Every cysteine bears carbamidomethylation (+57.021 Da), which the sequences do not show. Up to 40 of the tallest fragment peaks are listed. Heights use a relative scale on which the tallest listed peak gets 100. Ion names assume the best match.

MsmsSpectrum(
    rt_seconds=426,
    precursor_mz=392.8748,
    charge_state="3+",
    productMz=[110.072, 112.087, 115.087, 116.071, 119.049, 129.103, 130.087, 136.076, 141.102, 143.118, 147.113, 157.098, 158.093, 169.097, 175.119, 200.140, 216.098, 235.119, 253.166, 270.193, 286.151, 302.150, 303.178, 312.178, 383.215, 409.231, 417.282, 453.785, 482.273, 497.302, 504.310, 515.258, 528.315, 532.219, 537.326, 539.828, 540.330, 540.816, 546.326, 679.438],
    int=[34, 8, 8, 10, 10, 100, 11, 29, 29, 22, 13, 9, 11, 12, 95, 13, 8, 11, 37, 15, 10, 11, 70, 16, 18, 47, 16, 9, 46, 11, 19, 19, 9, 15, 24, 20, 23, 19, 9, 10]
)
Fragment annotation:
147.113	y1
417.282	y4
546.326	y5
532.219	b5
129.103	y1-H2O
130.087	y1-NH3
528.315	y5-H2O
Assignment: GAKDCVEAAKK - 0.90
Modifications: only the fixed ones
Molecular formula: C48H85N15O17S
Precursor mass error: +4.8 ppm
Matched intensity: 19%
Backbone bonds with an ion: 4 of 10
Protein match: Vigilin (Hdlbp, Q8VDJ3)
Organism: Mus musculus
Neutral mass: 1175.603 Da
Order not shown by the fragments: G1-C5, A8-K10

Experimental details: Sample organism: Mus musculus. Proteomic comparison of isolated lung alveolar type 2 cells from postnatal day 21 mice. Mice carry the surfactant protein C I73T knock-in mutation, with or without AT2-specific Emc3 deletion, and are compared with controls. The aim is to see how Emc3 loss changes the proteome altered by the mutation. Sample conditions: strain: C57BL/6J; material: isolated lung alveolar type 2 cells; genotype: wild type (WT/CreERT). Enzymatic digestion was performed using trypsin. The peptide ions were fragmented by HCD; the mass spectrometer was Q Exactive HF.